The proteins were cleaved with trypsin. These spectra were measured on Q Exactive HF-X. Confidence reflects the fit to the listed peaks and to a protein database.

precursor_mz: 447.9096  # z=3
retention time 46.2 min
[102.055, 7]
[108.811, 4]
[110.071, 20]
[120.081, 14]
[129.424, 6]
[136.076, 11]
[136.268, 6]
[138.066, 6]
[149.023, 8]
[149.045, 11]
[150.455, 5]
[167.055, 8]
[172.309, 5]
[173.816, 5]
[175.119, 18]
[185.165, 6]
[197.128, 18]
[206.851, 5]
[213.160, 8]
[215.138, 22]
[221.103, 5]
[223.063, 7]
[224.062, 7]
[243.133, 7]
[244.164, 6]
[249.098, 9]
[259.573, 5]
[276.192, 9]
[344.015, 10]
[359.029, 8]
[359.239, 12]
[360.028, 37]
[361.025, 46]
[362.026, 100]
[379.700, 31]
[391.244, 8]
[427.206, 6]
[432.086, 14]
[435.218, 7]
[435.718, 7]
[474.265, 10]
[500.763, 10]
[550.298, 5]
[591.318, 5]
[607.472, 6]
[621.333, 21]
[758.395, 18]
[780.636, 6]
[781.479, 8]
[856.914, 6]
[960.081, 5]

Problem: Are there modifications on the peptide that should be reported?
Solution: No, there is none to report.

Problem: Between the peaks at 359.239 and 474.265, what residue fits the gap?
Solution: Peak-to-peak difference 115.026; matches aspartate (D), residue mass 115.027.

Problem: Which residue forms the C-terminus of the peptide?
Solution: Residue: arginine (R).

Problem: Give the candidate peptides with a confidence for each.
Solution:
1) ELVLEHFDAIR | confident, 99%

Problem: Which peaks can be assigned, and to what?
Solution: y6++ at 379.700; a2 at 215.138; y5 at 621.333; Imm-H at 110.071; y6 at 758.395; y1 at 175.119; Imm-F at 120.081; y3 at 359.239; y4 at 474.265; y8++ at 500.763; b2 at 243.133; y7-H2O++ 13C at 435.718; a1 at 102.055; y7-H2O++ at 435.218; y9++ at 550.298

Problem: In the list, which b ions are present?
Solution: b2.